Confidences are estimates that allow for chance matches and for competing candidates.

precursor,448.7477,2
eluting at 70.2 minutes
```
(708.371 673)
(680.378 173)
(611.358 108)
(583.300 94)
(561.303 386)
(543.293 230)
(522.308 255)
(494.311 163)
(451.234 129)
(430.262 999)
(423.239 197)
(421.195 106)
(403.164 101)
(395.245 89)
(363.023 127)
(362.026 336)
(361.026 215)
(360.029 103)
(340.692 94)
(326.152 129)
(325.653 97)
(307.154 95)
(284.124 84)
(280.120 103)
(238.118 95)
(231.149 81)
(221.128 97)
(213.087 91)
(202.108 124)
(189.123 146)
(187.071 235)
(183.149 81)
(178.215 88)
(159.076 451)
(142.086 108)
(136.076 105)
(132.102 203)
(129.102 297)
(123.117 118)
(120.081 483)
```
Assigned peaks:
y2	189.123
y5	611.358
b2	187.071
b5	561.303
b6	708.371
b5-H2O	543.293
a2	159.076
a6	680.378
int KFF	423.239
int VKFF	522.308
F immonium	120.081
Possible sequences:
- DAVKFFVA, very likely
Modified residues: none | Elemental formula: C44H65N9O11 | Monoisotopic mass: 895.4804 Da | Error: +0.5 ppm | Source protein: C-Jun-amino-terminal kinase-interacting protein 4 (SPAG9, O60271) | Organism: Homo sapiens | Measured neutral mass: 895.481 Da | Residues the ladder does not order: D1-A2, K4-F5, V7-A8

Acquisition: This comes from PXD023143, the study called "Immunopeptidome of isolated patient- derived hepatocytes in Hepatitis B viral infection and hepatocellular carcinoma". Organism: Homo sapiens. Sample conditions: extract: HLA-I bound peptides (immunoprecipitation). Peptides analyzed as is, no protease digest. MS2 spectra: HCD, acquired on Orbitrap Fusion Lumos.